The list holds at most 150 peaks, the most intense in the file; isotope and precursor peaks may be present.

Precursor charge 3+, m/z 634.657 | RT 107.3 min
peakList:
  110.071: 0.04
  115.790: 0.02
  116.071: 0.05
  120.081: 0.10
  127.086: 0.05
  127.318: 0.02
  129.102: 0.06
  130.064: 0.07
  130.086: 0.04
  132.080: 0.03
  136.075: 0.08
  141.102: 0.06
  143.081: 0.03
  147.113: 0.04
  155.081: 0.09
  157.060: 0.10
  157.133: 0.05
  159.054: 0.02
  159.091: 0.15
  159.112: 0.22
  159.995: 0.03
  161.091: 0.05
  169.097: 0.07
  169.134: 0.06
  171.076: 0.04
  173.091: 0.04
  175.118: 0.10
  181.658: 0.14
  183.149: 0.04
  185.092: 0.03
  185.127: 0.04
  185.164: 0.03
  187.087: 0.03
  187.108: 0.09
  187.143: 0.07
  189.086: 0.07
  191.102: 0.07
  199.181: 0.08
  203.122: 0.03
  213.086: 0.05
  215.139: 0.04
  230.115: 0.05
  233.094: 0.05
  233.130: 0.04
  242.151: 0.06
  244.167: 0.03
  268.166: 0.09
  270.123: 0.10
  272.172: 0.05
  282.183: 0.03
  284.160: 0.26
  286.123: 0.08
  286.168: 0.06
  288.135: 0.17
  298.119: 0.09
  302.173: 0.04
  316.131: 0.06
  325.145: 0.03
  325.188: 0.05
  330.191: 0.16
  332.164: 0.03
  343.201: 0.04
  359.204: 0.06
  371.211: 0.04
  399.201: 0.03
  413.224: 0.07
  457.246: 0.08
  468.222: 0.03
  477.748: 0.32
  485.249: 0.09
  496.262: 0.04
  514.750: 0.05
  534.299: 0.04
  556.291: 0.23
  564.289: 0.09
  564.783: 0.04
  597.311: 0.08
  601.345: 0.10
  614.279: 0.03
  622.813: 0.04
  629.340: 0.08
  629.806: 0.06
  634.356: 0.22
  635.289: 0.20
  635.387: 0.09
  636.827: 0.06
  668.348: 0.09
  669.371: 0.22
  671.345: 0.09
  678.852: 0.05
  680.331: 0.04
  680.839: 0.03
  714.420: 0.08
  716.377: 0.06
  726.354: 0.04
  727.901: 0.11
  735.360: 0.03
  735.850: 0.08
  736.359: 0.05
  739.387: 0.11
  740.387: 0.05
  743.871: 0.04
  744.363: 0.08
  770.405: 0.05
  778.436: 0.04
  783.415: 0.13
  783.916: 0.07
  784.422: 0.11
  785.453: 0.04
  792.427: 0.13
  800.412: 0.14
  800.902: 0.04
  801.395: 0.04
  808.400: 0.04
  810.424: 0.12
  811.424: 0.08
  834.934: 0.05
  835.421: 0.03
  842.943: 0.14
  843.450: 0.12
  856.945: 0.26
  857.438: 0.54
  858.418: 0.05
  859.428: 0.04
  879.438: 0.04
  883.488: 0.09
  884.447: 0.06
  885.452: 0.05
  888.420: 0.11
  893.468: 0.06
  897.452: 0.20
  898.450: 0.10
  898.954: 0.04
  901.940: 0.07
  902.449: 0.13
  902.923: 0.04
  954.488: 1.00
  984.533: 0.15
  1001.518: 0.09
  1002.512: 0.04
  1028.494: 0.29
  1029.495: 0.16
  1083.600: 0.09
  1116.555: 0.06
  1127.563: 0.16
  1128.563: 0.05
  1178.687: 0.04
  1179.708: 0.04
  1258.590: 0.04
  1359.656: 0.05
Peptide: STLLQTMVMSAAATHSPR
Match confidence: 0.99
Other candidates: none close
Mods: none; Monoisotopic mass: 1900.9499 Da; Intensity explained: 27%; Bonds covered: 16 of 17; Protein match: ESX-1 secretion system protein EccCb1 (eccCb1, P9WNB1); Position in protein: 91-108; Stretches of unproven order: S1-T2
Annotation: y(1)+ 175.118 | y(2)+ 272.172 | y(3)+ 359.204 | y(4)+ 496.262 | y(5)+ 597.311 | y(6)+ 668.348 | y(7)+ 739.387 | y(8)+ 810.424 | y(9)+ 897.452 | y(10)+ 1028.494 | y(10)++ 514.750 | y(11)+ 1127.563 | y(11)++ 564.289 | y(12)+ 1258.590 | y(12)++ 629.806 | y(13)+ 1359.656 | y(13)++ 680.331 | y(14)++ 744.363 | y(15)++ 800.902 | y(16)++ 857.438 | b(2)+ 189.086 | b(3)+ 302.173 | y(9)-H2O+ 879.438 | y(14)-H2O++ 735.360 | y(14)-NH3++ 735.850 | b(2)-H2O+ 171.076 | b(3)-H2O+ 284.160 | a(2)+ 161.091 | internal-SAA 230.115 | internal-TMV 332.164 | H immonium 110.071 | y(7)+ 13C 740.387 | y(8)+ 13C 811.424 | y(9)+ 13C 898.450 | y(10)+ 13C 1029.495 | y(11)+ 13C 1128.563
Likely also present: EWPGMLAFYR (2+), giving b(2)+ 316.131 | y(3)+ 485.249 | y(4)+ 556.291 | y(5)+ 669.371 | y(6)+ 800.412 | y(8)+ 954.488

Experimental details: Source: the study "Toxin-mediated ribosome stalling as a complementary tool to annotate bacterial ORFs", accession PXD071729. Species of origin: Mycobacterium tuberculosis H37Rv. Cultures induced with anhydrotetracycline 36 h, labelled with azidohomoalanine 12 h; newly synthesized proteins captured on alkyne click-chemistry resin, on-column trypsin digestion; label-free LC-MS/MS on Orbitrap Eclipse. Digestion was done with trypsin. The peptides were measured on Orbitrap Eclipse.